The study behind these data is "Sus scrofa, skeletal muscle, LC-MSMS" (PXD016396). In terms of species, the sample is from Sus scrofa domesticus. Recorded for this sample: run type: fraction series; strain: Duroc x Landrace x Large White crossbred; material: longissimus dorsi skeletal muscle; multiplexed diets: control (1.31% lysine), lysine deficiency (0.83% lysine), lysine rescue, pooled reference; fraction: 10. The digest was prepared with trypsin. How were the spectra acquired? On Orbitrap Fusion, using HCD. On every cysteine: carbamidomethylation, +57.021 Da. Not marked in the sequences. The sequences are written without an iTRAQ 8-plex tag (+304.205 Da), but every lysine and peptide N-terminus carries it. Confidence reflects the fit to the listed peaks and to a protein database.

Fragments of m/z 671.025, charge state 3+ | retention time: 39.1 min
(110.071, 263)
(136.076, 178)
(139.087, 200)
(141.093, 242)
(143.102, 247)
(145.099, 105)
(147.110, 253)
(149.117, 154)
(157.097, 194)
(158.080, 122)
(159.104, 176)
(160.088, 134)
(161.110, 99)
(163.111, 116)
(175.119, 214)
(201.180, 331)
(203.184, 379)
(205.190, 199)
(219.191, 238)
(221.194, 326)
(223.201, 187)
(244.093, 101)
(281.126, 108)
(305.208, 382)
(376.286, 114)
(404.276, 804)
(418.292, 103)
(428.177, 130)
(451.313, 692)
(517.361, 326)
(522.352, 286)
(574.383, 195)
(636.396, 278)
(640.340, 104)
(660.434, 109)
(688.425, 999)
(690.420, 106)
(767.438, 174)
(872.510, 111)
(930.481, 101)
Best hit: VLGNPSNEEMNAK
Reliability: 99%
Calculated monoisotopic mass: 2010.0665 Da | Explained intensity: 45% | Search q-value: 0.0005 | Residues whose order the peaks leave open: P5-S6, N7-E9
Assignments:
ion	m/z
int(NE)	244.093
a1	376.286
b1	404.276
int(PSNE)	428.177
y1	451.313
b2	517.361
y2	522.352
b3	574.383
y3	636.396
a4	660.434
b4	688.425
y4	767.438
b6	872.510